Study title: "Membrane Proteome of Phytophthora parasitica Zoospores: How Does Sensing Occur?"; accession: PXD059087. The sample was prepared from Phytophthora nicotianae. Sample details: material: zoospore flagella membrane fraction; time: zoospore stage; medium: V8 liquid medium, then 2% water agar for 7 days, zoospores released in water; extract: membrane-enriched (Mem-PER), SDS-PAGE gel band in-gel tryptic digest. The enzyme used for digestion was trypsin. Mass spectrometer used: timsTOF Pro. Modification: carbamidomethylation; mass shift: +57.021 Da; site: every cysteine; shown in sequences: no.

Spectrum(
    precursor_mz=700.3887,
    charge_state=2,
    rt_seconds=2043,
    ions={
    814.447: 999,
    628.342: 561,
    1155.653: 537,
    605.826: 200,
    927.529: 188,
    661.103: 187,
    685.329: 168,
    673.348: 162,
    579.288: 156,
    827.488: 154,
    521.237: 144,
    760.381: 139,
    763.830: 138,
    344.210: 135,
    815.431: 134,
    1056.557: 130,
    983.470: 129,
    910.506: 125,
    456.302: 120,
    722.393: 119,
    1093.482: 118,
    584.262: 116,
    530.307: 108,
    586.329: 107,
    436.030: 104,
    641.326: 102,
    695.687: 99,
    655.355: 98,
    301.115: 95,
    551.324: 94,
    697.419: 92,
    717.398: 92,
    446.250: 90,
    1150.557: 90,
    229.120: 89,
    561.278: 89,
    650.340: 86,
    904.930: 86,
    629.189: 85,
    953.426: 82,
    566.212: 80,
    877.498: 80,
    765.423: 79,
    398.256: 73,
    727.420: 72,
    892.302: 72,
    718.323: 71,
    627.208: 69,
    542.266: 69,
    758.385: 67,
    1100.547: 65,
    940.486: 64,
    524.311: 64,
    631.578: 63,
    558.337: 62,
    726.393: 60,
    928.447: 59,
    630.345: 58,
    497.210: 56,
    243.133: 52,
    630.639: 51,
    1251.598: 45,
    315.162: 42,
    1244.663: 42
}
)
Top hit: MLVEISVPIAGDR (confidence 0.99)
PTMs: none
Chemical formula: C61H106N16O19S
Theoretical neutral mass: 1398.7541 Da
Error: +6.3 ppm
Matched intensity: 38%
Bonds covered: 6 of 12
Precursor neutral mass: 1398.763 Da
Peak assignments: a5 at 558.34 | b5 at 586.33 | y6 at 628.34 | b6-H2O at 655.36 | b6 at 673.35 | y7 at 727.42 | y8 at 814.45 | y9-NH3 at 910.51 | y9 at 927.53 | y10 at 1056.56 | y11 at 1155.65